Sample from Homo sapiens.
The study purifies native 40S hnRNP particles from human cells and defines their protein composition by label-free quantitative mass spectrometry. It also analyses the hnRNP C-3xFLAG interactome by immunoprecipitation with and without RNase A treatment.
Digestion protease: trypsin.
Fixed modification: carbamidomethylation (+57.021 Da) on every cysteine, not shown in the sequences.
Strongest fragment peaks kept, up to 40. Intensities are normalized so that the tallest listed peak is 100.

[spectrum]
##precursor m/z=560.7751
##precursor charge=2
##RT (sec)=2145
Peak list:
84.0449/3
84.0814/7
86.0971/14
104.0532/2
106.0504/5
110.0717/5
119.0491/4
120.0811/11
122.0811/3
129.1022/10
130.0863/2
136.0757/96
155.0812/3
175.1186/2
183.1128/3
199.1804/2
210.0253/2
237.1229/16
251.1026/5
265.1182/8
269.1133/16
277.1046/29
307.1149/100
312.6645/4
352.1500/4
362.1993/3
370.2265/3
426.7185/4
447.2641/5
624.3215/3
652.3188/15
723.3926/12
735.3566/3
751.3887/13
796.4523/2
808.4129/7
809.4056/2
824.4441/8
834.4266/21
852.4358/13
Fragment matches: y1 = 106.0504, imm(F) = 120.0811, imm(Y) = 136.0757, internal-TY-28 = 237.1229, y2-18 = 251.1026, internal-TY = 265.1182, y2 = 269.1133, y3-18 = 352.1500, b8(2+) = 426.7185, a6 = 624.3215, b6 = 652.3188, a7 = 723.3926, b7 = 751.3887, a8 = 824.4441, b8-18 = 834.4266, b8 = 852.4358
Interpretation: SRGFGFVTYS (0.85); something else (0.15)
PTMs: none
Calculated mass: 1119.5349 Da
Backbone bonds with an ion: 4 of 9
Protein: Heterogeneous nuclear ribonucleoprotein A3 (HNRNPA3, P51991)
Residues: 75-84
Species: Homo sapiens
Observed mass: 1119.536 Da